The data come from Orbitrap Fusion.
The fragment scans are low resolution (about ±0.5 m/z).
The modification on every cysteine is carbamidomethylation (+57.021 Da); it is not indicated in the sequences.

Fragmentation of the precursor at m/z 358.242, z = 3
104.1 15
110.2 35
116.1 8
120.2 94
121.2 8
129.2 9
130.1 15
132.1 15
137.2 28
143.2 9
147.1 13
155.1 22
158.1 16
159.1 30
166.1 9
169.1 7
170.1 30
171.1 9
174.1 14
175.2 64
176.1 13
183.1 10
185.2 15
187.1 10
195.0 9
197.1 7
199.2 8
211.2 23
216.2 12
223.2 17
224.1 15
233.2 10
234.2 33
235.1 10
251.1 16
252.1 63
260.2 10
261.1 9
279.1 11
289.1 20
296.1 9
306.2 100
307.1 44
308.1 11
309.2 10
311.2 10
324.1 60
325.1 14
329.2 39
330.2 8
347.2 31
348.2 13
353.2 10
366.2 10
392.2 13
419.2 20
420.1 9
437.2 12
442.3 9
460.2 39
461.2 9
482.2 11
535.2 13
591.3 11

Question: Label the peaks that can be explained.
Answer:
y1: 155.1
y2: 252.1
y3: 353.2
b2: 234.2
b3: 347.2
b3++: 174.1
b3-H2O: 329.2
b4 or b8++: 460.2
immonium F: 120.2

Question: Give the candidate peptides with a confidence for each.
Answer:
1. K(+8)PLIIFTPK(+8), 99%